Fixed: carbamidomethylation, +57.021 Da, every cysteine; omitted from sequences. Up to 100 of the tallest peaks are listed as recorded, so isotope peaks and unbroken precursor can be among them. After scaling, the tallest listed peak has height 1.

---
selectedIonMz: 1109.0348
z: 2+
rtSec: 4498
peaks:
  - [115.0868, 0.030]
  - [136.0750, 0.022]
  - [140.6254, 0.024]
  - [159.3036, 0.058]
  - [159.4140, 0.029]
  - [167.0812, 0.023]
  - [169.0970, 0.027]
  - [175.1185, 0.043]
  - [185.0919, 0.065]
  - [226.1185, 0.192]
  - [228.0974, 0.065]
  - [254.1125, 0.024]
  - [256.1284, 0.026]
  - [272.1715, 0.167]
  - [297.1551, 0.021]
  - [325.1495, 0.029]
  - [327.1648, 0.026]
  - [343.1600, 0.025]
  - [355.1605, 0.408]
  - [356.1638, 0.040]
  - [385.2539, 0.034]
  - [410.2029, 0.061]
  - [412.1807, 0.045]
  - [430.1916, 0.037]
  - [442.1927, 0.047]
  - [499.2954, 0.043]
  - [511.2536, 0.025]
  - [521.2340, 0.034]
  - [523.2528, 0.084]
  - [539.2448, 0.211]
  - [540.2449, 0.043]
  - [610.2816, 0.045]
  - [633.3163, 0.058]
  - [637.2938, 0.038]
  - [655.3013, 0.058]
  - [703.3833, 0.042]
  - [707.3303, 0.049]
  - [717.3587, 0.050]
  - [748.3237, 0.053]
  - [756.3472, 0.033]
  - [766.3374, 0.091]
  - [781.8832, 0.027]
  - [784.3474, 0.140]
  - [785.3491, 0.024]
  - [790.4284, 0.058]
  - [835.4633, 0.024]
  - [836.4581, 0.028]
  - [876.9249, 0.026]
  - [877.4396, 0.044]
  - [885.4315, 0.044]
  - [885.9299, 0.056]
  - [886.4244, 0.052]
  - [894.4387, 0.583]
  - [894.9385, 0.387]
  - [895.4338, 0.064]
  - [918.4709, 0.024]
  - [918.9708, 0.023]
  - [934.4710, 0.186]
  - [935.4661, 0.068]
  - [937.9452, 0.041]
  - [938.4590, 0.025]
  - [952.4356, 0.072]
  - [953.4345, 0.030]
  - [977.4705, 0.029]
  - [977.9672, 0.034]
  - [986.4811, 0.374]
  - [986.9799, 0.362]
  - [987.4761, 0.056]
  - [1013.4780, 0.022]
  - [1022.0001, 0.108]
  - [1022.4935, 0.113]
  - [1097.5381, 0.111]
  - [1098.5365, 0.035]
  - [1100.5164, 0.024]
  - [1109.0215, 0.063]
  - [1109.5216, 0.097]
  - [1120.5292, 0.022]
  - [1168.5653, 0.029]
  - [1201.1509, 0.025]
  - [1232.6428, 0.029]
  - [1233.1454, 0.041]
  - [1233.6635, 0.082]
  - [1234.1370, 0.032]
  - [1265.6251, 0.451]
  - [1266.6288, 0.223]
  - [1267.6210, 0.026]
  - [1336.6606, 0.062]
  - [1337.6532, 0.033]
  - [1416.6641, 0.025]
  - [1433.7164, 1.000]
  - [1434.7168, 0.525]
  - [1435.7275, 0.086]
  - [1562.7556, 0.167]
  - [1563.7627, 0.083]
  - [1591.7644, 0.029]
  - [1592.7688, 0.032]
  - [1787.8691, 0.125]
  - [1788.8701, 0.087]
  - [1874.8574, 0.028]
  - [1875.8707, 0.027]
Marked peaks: y1 = 175.1185, y2 = 272.1715, y3 = 385.2539, y4 = 499.2954, y6 = 703.3833, y7 = 790.4284, y8 = 877.4396, y9 = 934.4710, y10 = 1097.5381, y11 = 1168.5653, y12 = 1265.6251, y12(2+) = 633.3163, y13 = 1336.6606, y14 = 1433.7164, y14(2+) = 717.3587, y15 = 1562.7556, y15(2+) = 781.8832, y17 = 1787.8691, y17(2+) = 894.4387, y18(2+) = 937.9452, y19(2+) = 986.4811, y20(2+) = 1022.0001, b4 = 343.1600, b5 = 430.1916, b7 = 655.3013, b8 = 784.3474, b10 = 952.4356, b12 = 1120.5292, y17-H2O(2+) = 885.4315, y17-NH3(2+) = 885.9299, y19-H2O(2+) = 977.4705, y20-NH3(2+) = 1013.4780, b3-H2O = 228.0974, b4-H2O = 325.1495, b5-H2O = 412.1807, b7-H2O = 637.2938, b8-H2O = 766.3374, a8 = 756.3472, precursor-NH3(2+) = 1100.5164, int PS-H2O = 167.0812, int AP = 169.0970, int PS = 185.0919, int PQ = 226.1185, int SAP = 256.1284, int PQE = 355.1605, int PSPQ = 410.2029, int SPQE = 442.1927, int PQEPA = 523.2528, int PSPQE = 539.2448, imm. Y = 136.0750, int PQE isotope = 356.1638, int PSPQE isotope = 540.2449, b8 isotope = 785.3491, y17-NH3(2+) isotope = 886.4244, y17(2+) isotope = 894.9385, y17(2+) 2nd isotope = 895.4338, y9 isotope = 935.4661, b10 isotope = 953.4345, y19-H2O(2+) isotope = 977.9672, y19(2+) isotope = 986.9799, y19(2+) 2nd isotope = 987.4761, y20(2+) isotope = 1022.4935, y10 isotope = 1098.5365, y12 isotope = 1266.6288, y13 isotope = 1337.6532, y14 isotope = 1434.7168, y14 2nd isotope = 1435.7275, y15 isotope = 1563.7627, y17 isotope = 1788.8701
Rank 1: SSAPSPQEPAPAYGSSGFNLPR, 0.99
Mods: none | Calculated mass: 2216.0498 Da | Mass error: +2.4 ppm | Explained intensity: 88% | Bond coverage: 18 of 21 | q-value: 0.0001 | Source protein: Zinc-ribbon domain-containing protein (Mp_1g20340, A0AAF6AS88) | Location: 223-244 | Residues the ladder does not order: P6-Q7, G17-F18

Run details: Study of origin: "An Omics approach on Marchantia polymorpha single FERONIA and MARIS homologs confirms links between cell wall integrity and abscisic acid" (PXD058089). The sample is from Marchantia polymorpha. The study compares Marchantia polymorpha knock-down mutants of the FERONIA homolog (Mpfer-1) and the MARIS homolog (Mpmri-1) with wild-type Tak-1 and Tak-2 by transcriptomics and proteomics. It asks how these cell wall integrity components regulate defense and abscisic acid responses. Experimental condition: run type: fraction series; material: thallus with rhizoids; pooled conditions: Tak-1, Tak-2, Mpfer-1, Mpmri-1; extract: strong cation exchange fractionation; fraction: SCX fraction 5. Digestion protease: trypsin. Tandem mass spectra were obtained on Q Exactive Plus by means of HCD fragmentation.